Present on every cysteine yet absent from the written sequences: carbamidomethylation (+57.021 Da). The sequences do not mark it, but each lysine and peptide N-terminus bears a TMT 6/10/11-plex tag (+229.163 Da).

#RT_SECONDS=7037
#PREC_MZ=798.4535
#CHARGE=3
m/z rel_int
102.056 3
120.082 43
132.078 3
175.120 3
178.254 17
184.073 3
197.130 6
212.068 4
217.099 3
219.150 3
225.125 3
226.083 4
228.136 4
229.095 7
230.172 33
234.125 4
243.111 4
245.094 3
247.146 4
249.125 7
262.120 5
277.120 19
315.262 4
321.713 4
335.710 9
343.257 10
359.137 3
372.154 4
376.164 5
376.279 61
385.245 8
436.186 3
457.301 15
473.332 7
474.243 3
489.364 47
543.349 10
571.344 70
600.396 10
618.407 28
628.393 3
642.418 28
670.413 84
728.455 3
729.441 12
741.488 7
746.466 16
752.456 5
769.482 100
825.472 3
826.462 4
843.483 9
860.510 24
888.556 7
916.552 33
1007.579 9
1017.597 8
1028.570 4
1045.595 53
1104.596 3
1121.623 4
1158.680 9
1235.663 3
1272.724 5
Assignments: 376.28 y_1 +K, 489.36 y_2 +I, 618.41 y_3 +E, 746.47 y_4 +Q, 860.51 y_5 +N, 1007.58 y_6 +F, 1121.62 y_7 +N, 1235.66 y_8 +N, 343.26 b_1 +L, 457.30 b_2 +N, 571.34 b_3 +N, 670.41 b_4 +V, 769.48 b_5 +V, 916.55 b_6 +F, 1045.60 b_7 +E, 1158.68 b_8 +L, 1272.72 b_9 +N, 600.40 y_3-H2O, 728.46 y_4-H2O, 729.44 y_4-NH3, 843.48 y_5-NH3, 1104.60 y_7-NH3, 752.46 b_5-NH3, 1028.57 b_7-NH3, 315.26 a_1, 543.35 a_3, 642.42 a_4, 741.49 a_5, 888.56 a_6, 1017.60 a_7, 219.15 int. VF-CO, 228.14 int. LN, 229.10 int. NN, 234.13 int. NF-CO, 243.11 int. NQ, 247.15 int. VF, 249.13 int. FE-CO, 262.12 int. NF, 277.12 int. FE, 372.15 int. NQE, 376.16 int. NNF, 102.06 imm. E, 120.08 imm. F, 230.17 cleaved tag
Best match: LNNVVFELNNFNQEIK - near certain, 99%
Modified residues: only the fixed ones
Molecular formula: C103[13C]8H175N25[15N]2O31
Calculated monoisotopic mass: 2392.3156 Da
Precursor mass error: +9.6 ppm
Intensity explained: 89%
Cleavages seen: 15 of 15
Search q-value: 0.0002
From protein: Transcriptional regulator, GntR family (Dhaf_2930, B8FYN0)
Protein positions: 83-98
Stretches of unproven order: none

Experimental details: The sample was taken from Desulfitobacterium hafniense DCB-2. Recorded for this sample: strain: DCB-2; material: cells; extract: OFF-Gel peptide fraction; fraction: 02. The peptides result from digestion with trypsin. Setup: Orbitrap Fusion Lumos, HCD.